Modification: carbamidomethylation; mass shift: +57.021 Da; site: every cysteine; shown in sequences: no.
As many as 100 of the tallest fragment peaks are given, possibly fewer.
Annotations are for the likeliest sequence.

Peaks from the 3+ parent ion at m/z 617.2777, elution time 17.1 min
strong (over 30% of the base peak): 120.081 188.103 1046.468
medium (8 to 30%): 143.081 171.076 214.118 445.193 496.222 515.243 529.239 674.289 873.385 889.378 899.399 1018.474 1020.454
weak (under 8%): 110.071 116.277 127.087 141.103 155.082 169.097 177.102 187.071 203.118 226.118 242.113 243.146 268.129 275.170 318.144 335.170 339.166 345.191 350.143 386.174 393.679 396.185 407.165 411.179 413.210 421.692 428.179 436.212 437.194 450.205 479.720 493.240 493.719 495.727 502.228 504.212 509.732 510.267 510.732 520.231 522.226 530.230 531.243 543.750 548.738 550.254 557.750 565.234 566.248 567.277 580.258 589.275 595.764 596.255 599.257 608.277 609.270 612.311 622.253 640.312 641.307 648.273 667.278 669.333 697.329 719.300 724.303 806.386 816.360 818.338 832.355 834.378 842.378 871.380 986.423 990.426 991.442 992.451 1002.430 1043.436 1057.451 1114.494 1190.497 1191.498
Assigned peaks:
214.12 → a(3)
242.11 → b(3)
531.24 → y(10)-H2O++
667.28 → b(7)-NH3
842.38 → b(9)
899.40 → b(10)
986.42 → b(11)
990.43 → y(9)-H2O
Assignment: AP[+15.9949]GWANASAGSGDIWMDK (confidence 20%) / APGW[+15.9949]ANASAGSGDIWMDK (confidence 5%) / anything else (confidence 75%)
Observed mass: 1848.811 Da

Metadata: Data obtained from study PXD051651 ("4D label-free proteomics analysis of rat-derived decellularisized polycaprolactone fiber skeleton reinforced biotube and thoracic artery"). Sample source (organism): Rattus norvegicus. Recorded for this sample: material: decellularized polycaprolactone fiber reinforced biotube. Digestion of the proteins employed trypsin. The peptide ions were fragmented by HCD; the mass spectrometer was Orbitrap Fusion.